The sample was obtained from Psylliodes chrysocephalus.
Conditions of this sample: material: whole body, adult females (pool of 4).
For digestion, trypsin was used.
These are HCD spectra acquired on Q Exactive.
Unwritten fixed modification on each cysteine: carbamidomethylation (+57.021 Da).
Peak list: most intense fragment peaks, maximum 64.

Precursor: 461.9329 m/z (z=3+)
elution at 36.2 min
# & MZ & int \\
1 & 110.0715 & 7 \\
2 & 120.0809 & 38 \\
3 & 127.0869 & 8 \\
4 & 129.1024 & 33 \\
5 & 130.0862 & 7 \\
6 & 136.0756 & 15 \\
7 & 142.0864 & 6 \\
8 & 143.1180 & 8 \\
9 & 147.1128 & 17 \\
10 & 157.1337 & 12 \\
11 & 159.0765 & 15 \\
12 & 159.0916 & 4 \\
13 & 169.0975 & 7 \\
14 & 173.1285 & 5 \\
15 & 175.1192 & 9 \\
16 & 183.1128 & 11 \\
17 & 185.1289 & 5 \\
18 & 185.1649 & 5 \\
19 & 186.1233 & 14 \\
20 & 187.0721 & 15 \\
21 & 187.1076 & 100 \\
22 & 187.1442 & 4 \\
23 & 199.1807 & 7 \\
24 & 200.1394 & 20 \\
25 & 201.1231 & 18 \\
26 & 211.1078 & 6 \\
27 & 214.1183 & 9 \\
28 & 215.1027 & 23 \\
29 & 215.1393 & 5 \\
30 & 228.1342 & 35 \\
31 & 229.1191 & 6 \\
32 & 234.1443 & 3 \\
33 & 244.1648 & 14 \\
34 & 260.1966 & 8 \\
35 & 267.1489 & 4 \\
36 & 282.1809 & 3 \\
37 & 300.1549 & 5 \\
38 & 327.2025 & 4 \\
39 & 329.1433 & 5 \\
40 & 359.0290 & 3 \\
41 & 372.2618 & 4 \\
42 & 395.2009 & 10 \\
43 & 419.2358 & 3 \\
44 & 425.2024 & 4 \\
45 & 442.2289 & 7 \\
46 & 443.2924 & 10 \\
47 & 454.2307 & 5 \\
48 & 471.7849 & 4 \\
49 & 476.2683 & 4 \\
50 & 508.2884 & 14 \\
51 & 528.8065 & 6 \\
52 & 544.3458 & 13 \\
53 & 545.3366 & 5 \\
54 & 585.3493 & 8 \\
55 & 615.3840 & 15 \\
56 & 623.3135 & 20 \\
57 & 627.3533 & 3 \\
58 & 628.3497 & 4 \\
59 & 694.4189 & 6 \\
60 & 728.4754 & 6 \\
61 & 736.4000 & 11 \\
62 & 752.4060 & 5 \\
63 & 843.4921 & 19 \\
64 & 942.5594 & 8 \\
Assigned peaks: {"y1 +K": 147.1128, "y2 +P": 244.1648, "y3 +K": 372.2618, "y4 +A": 443.2924, "y5 +T": 544.3458, "y6 +A": 615.3840, "y7 +L": 728.4754, "y8 +D": 843.4921, "y9 +V": 942.5594, "y9(2+)": 471.7849, "y10(2+) +N": 528.8065, "y11(2+) +L": 585.3493, "b2 +DV": 215.1027, "b4 +LN": 442.2289, "y1-H2O": 129.1024, "y1-NH3": 130.0862, "b4-NH3": 425.2024, "a2": 187.1076, "int. DLA": 300.1549, "int. VLN": 327.2025, "int. NVD": 329.1433}
Top candidate: DVLNVDLATAKPK
Estimated confidence: firm
Chemical formula: C61H106N16O20; Cleavages seen: 11 of 12; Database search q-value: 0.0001; Species: Psylliodes chrysocephalus